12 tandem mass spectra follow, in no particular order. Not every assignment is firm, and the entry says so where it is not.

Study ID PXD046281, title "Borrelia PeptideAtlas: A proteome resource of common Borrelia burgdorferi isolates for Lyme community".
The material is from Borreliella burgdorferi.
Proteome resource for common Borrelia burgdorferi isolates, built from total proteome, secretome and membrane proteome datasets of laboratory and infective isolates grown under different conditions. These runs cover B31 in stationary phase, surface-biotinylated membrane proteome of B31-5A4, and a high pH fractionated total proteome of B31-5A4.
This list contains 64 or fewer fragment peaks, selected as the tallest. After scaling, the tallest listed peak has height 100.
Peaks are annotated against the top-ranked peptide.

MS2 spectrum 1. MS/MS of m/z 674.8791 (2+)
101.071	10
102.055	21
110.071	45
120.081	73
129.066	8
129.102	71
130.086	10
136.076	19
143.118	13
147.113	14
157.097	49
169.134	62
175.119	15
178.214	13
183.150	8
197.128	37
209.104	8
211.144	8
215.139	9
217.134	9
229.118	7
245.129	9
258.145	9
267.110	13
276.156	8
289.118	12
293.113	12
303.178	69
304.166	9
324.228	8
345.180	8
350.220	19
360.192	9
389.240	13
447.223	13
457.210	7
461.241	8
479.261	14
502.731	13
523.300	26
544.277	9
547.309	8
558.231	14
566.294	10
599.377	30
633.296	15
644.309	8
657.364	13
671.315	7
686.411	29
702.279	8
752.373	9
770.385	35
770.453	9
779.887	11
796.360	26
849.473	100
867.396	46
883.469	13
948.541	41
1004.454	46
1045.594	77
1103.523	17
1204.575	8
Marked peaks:
- imm E, 102.055
- imm F, 120.081
- y1-H2O, 129.102
- y1-NH3, 130.086
- imm Y, 136.076
- y1, 147.113
- y2-H2O, 258.145
- y2, 276.156
- int. PII, 324.228
- int. PVY, 360.192
- y3, 389.240
- int. PVYS, 447.223
- int. YSPI, 461.241
- y9^2, 523.300
- int. PVYSP, 544.277
- y5, 599.377
- int. PVYSPI, 657.364
- y6, 686.411
- y7, 849.473
- y8, 948.541
- y9, 1045.594
Best match: [Acetyl]-IFPVYSPIIEK via the M+1 peak
Posterior probability: 0.90
Competing matches: none in contention
Order not fixed by the main ion series: I1-F2, P7-I8

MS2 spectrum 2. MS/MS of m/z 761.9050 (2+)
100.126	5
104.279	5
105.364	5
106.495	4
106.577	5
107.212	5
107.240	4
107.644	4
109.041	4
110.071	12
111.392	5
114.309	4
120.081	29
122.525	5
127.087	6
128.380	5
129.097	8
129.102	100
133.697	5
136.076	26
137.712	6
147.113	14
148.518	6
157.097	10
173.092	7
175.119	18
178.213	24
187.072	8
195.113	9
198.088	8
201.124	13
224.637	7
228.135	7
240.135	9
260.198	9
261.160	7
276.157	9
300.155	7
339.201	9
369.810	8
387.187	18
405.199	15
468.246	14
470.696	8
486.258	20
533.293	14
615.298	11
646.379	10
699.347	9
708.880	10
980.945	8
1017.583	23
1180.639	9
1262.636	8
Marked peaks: no ion series assigned
Best match: unknown

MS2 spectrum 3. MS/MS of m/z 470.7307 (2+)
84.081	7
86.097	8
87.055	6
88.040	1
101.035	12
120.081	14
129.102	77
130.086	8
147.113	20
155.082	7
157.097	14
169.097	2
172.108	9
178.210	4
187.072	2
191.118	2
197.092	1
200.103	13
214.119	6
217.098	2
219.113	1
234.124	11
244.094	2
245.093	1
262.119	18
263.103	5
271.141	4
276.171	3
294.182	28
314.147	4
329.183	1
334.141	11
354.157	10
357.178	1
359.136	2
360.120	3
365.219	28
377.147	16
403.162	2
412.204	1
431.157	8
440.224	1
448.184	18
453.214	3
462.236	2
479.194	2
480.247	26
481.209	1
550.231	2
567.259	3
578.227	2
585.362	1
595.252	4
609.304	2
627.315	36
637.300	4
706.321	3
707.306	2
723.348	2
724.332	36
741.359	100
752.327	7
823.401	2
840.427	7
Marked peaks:
- imm K-NH3, 84.081
- imm N, 87.055
- imm D, 88.040
- imm F, 120.081
- y1-H2O, 129.102
- y1-NH3, 130.086
- y1, 147.113
- int. DA, 187.072
- int. AF-CO, 191.118
- int. VN, 214.119
- int. AF, 219.113
- int. NF-CO, 234.124
- int. NF, 262.119
- int. FD, 263.103
- y2-H2O, 276.171
- y2, 294.182
- int. FDA, 334.141
- y3, 365.219
- int. NFD, 377.147
- y7-NH3^2, 412.204
- int. NFDA, 448.184
- y4-H2O, 462.236
- y4, 480.247
- int. FDAF, 481.209
- y5-H2O, 609.304
- y5, 627.315
- y6-H2O, 723.348
- y6-NH3, 724.332
- y6, 741.359
- y7-NH3, 823.401
- y7, 840.427
Best match: [Acetyl]-GVNFDAFK via the M+1 peak
Posterior probability: 0.90
Competing matches: none in contention
Order not fixed by the main ion series: none

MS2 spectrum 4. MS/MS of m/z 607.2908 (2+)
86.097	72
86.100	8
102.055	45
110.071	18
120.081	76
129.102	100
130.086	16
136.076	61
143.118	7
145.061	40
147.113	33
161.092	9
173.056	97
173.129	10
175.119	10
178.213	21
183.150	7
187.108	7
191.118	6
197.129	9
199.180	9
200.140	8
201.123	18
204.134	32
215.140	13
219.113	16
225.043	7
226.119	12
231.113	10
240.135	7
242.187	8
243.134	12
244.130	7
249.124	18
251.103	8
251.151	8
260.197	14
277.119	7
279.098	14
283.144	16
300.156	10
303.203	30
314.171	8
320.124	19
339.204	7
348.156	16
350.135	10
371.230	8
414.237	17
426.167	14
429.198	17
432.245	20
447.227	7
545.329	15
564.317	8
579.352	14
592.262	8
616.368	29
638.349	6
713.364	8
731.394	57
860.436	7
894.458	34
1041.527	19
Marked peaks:
- imm L/I, 86.097
- imm E, 102.055
- imm F, 120.081
- y1-H2O, 129.102
- y1-NH3, 130.086
- imm Y, 136.076
- y1, 147.113
- y2-NH3, 187.108
- y2, 204.134
- int. LE-CO, 215.140
- int. LE, 243.134
- int. YD-CO, 251.103
- int. YD, 279.098
- int. DAL, 300.156
- y3, 303.203
- int. ALE, 314.171
- int. YDA, 350.135
- y4-H2O, 414.237
- int. FYD, 426.167
- int. DALE, 429.198
- y4, 432.245
- y5, 545.329
- y6, 616.368
- y7, 731.394
- y8, 894.458
- y9, 1041.527
Best match: [Acetyl]-EFYDALEVGK via the M+1 peak
Posterior probability: 0.90
Competing matches: none in contention
Order not fixed by the main ion series: none

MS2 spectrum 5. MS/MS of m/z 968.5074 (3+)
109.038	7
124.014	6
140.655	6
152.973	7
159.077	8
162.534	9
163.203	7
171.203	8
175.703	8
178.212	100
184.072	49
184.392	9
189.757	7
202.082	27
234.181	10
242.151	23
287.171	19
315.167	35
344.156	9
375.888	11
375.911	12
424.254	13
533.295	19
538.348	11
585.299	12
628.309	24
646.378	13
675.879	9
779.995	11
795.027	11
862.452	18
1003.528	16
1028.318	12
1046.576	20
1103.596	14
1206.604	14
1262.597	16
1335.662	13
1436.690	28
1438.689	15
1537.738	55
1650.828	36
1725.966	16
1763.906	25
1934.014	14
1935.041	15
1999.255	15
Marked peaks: no ion series assigned
Best match: unidentified

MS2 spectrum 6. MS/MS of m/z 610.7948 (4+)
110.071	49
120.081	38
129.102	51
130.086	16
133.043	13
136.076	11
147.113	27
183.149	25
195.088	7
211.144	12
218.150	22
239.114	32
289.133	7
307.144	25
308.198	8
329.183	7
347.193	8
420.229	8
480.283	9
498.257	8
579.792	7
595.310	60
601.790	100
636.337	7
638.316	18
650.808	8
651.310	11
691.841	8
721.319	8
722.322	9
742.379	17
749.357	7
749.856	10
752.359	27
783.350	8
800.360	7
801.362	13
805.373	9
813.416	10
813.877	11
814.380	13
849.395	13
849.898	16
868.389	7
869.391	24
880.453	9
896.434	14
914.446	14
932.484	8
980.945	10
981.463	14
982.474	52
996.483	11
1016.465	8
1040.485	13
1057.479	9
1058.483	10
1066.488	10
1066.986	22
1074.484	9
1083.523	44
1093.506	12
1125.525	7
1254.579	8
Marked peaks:
- imm F, 120.081
- y1-H2O, 129.102
- y1-NH3, 130.086
- imm C(cam), 133.043
- imm Y, 136.076
- y1, 147.113
- y2, 218.150
- b3, 308.198
- y3-H2O, 329.183
- y3, 347.193
- b5, 480.283
- int. PLTAD, 498.257
- b6, 595.310
- y5, 638.316
- b12^2, 650.808
- b12^2+i, 651.310
- y11^2, 691.841
- b7, 742.379
- y12^2, 749.357
- y12^2+i, 749.856
- y6, 752.359
- b8, 813.416
- y13^2, 813.877
- y13^2+i, 814.380
- y14^2, 849.395
- y14^2+i, 849.898
- y7, 880.453
- y8, 1040.485
- b10, 1057.479
- b10+i, 1058.483
- y18^2, 1066.488
- y18^2+i, 1066.986
- y10, 1254.579
Best match: PPLTADFAEDKDVC[Carbamidomethyl]KNYQEAK via the M+1 peak
Posterior probability: 0.99
Competing matches: none in contention
Order not fixed by the main ion series: P1-L3, T4-A5, Y17-Q18

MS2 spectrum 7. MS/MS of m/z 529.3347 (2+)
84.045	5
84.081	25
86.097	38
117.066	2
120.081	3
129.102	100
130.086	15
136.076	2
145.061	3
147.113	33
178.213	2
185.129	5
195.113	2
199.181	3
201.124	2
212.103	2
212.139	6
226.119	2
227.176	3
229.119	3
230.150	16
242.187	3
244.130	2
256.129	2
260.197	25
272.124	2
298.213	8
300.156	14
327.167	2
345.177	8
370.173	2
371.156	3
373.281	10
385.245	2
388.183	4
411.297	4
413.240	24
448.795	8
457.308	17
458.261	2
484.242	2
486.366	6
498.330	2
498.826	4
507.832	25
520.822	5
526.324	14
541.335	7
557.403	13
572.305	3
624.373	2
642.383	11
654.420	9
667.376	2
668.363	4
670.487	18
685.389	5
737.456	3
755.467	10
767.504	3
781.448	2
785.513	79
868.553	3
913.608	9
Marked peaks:
- imm K-NH3, 84.081
- imm L/I, 86.097
- y1-H2O, 129.102
- y1-NH3, 130.086
- y1, 147.113
- int. LA, 185.129
- int. LI-CO, 199.181
- int. DL-CO, 201.124
- int. LI, 227.176
- int. DL, 229.119
- y2-H2O, 242.187
- int. KD, 244.130
- y2, 260.197
- int. LAL, 298.213
- int. DLA, 300.156
- y3, 373.281
- int. LALI, 411.297
- int. DLAL, 413.240
- y8-NH3^2, 448.795
- y8^2, 457.308
- y4, 486.366
- y5, 557.403
- y6, 670.487
- y7-H2O, 767.504
- y7, 785.513
- y8, 913.608
Best match: [Acetyl]-TKDLALIIK via the M+1 peak
Posterior probability: 0.90
Competing matches: none in contention
Order not fixed by the main ion series: none

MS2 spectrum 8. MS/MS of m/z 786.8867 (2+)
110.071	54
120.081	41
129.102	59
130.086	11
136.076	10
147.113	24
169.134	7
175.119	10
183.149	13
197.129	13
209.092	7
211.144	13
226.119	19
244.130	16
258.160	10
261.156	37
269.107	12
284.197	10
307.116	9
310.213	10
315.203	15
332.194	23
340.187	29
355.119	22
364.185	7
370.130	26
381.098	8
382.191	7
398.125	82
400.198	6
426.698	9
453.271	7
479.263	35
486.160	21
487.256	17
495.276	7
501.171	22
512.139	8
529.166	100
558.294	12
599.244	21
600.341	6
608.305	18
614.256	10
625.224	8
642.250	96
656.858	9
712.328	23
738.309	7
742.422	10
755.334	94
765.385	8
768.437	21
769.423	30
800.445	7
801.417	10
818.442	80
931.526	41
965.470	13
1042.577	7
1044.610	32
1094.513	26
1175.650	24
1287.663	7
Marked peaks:
- imm H, 110.071
- imm F, 120.081
- y1-H2O, 129.102
- y1-NH3, 130.086
- y1, 147.113
- y2-NH3, 244.130
- y2, 261.156
- y3, 332.194
- int. PIE, 340.187
- int. HMI, 382.191
- int. LPIE, 453.271
- y4, 479.263
- int. PIEF, 487.256
- int. HMIL, 495.276
- int. PIEFA, 558.294
- y5, 608.305
- y11^2, 656.858
- y7-NH3, 801.417
- y7, 818.442
- y8, 931.526
- y9, 1044.610
- y10, 1175.650
Best match: [Acetyl]-GC[Carbamidomethyl]HMILPIEFANK via the M+1 peak
Posterior probability: 0.90
Competing matches: none in contention
Order not fixed by the main ion series: G1-C2, P7-I8

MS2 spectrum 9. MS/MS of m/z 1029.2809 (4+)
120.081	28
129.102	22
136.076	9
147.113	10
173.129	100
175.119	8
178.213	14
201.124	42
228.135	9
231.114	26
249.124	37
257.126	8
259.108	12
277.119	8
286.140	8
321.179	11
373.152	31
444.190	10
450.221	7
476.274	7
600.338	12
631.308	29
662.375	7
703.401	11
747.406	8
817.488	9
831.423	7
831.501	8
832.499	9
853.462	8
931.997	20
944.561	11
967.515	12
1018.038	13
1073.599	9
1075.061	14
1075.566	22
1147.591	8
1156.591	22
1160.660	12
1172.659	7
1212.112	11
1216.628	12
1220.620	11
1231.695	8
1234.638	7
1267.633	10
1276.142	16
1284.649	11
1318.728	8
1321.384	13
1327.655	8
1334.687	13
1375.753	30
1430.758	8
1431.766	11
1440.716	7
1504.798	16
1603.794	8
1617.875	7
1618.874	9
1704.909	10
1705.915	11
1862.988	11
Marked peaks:
- imm F, 120.081
- y1-H2O, 129.102
- imm Y, 136.076
- y1, 147.113
- int. TV-CO, 173.129
- int. TV, 201.124
- int. VQ, 228.135
- int. QQ, 257.126
- y4, 476.274
- y6, 703.401
- y7, 831.501
- y18^2, 931.997
- y19^2, 967.515
- y20^2, 1018.038
- y21^2, 1075.061
- b9, 1075.566
- y22-H2O^2, 1147.591
- y22^2, 1156.591
- y10, 1160.660
- y23-NH3^2, 1212.112
- b11-NH3, 1216.628
- y23^2, 1220.620
- y11, 1231.695
- y24-NH3^2, 1276.142
- y24^2, 1284.649
- y12, 1318.728
- y13, 1375.753
- b13-NH3, 1430.758
- b13-NH3+i, 1431.766
- y14, 1504.798
- y15, 1617.875
- y15+i, 1618.874
- y16, 1704.909
- y16+i, 1705.915
- y18, 1862.988
Best match: [Acetyl]-TKDLVFLTDGTITVQQYNTAGTSLEGSASEIKNLSELK
Posterior probability: 0.98
Competing matches: none in contention
Precursor mass error: -1.5 ppm | Order not fixed by the main ion series: T1-D9, G10-V14, G21-T22, S29-I31, N33-L34, S35-L37

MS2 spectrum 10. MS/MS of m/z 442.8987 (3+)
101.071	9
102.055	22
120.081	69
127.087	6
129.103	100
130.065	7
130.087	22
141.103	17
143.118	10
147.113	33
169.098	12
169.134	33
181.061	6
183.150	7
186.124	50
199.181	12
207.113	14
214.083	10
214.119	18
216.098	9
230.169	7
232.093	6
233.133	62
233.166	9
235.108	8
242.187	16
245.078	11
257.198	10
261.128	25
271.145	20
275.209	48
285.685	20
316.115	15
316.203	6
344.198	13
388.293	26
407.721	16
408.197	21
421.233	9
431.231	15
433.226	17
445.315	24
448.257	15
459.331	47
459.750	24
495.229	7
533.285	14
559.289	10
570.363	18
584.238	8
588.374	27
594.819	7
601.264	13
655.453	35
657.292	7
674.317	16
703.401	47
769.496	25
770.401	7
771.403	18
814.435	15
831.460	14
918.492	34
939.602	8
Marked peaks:
- imm Q, 101.071
- imm E, 102.055
- imm F, 120.081
- y1-H2O, 129.103
- y1-NH3, 130.087
- y1, 147.113
- int. FS-CO, 207.113
- int. SQ, 216.098
- y4^2, 230.169
- a2, 233.133
- int. FS, 235.108
- int. LK, 242.187
- int. DE, 245.078
- y2-H2O, 257.198
- b2, 261.128
- y2, 275.209
- y5-H2O^2, 285.685
- int. DEA, 316.115
- b3-CH4SO, 344.198
- y3, 388.293
- y7-NH3^2, 407.721
- b3, 408.197
- precursor-CH4SO^3, 421.233
- b4-CH4SO, 431.231
- y4, 459.331
- y8^2, 459.750
- b4, 495.229
- y9^2, 533.285
- b5-CH4SO, 559.289
- y5-H2O, 570.363
- y5, 588.374
- b6-CH4SO, 674.317
- y6, 703.401
- y7-NH3, 814.435
- y7, 831.460
- y8, 918.492
Best match: M[Oxidation]LFSQDEALKK via the M+1 peak
Posterior probability: 0.99
Competing matches: none in contention
Order not fixed by the main ion series: M1-L2

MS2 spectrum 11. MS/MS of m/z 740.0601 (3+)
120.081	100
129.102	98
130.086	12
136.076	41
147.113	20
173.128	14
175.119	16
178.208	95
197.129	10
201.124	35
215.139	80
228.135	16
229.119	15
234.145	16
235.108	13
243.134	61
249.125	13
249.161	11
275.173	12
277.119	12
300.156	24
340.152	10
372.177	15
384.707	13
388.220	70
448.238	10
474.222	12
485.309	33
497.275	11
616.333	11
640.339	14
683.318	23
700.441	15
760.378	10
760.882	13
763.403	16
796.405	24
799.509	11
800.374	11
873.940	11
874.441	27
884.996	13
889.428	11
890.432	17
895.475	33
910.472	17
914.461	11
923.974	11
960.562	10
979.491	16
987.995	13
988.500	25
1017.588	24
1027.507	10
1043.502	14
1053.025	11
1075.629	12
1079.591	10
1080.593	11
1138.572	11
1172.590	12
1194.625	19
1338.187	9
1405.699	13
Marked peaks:
- imm F, 120.081
- y1-H2O, 129.102
- y1-NH3, 130.086
- y1, 147.113
- y2, 234.145
- y6-NH3^2, 300.156
- y4, 388.220
- b8^2, 448.238
- y6, 616.333
- b6, 683.318
- y7, 763.403
- b7, 796.405
- b8, 895.475
- y8, 910.472
- b10, 1079.591
- b10+i, 1080.593
- y10, 1138.572
- b11, 1194.625
Best match: LHGVM[Oxidation]EIVLADLFFEVPGSK via the M+1 peak
Posterior probability: 0.99
Competing matches: none in contention
Order not fixed by the main ion series: L1-E6, L9-A10, E15-V16, P17-G18

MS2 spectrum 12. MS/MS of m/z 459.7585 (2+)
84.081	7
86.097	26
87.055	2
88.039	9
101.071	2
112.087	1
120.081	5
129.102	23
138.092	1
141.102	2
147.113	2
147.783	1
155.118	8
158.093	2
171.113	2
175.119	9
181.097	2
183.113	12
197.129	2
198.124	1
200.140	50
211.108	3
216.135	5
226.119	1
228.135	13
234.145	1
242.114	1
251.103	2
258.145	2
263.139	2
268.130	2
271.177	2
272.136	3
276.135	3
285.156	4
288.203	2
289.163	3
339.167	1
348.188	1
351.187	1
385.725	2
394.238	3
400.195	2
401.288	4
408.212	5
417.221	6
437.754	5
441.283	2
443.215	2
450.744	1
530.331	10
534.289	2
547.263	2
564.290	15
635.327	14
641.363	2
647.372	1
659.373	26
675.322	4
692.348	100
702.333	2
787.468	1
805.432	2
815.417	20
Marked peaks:
- imm K-NH3, 84.081
- imm L/I, 86.097
- imm R-NH3, 112.087
- y1-NH3, 158.093
- y1, 175.119
- b2, 258.145
- y2-NH3, 271.177
- y2, 288.203
- y6-NH3^2, 385.725
- y6^2, 394.238
- y3, 401.288
- y4, 530.331
- y5-H2O, 641.363
- y5, 659.373
- y6, 787.468
Best match: [Acetyl]-SKEELLR via the M+2 peak
Posterior probability: 0.90
Competing matches: none in contention
Order not fixed by the main ion series: none